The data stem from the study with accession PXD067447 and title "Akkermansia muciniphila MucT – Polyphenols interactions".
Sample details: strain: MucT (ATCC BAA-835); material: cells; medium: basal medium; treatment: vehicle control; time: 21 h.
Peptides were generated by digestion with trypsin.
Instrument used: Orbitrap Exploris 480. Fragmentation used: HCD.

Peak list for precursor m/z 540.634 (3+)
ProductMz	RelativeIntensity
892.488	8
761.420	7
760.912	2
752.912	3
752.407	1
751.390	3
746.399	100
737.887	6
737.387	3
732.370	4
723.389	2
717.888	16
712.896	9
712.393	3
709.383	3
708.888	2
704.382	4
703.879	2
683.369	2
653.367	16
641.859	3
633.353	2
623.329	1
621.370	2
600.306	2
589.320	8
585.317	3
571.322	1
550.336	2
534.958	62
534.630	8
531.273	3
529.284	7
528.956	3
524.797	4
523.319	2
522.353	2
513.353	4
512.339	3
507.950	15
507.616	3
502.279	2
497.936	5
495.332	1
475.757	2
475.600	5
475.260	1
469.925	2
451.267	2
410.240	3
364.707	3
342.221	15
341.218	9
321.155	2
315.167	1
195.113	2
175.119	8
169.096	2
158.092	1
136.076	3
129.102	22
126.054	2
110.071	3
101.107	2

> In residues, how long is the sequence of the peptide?
It contains 14 residues.

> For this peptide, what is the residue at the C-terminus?
Arginine (R)

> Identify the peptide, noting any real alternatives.
KGEKERPSSAVLYR (confidence 0.99)

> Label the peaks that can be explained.
  175.119 y1
  451.267 y3
  550.336 y4
  621.370 y5
  892.488 y8
  524.797 y9²⁺
  589.320 y10²⁺
  653.367 y11²⁺
  717.888 y12²⁺
  746.399 y13²⁺
  497.936 y13³⁺
  315.167 b3
  364.707 b6²⁺
  585.317 b11²⁺
  641.859 b12²⁺
  723.389 b13²⁺
  158.092 y1-NH3
  321.155 y2-NH3
  708.888 y12-H2O²⁺
  737.387 y13-H2O²⁺
  737.887 y13-NH3²⁺
  169.096 b2-NH3
  101.107 a1
  534.630 p-H2O³⁺
  534.958 p-NH3³⁺
  136.076 imm(Y)
  709.383 y12-H2O²⁺+i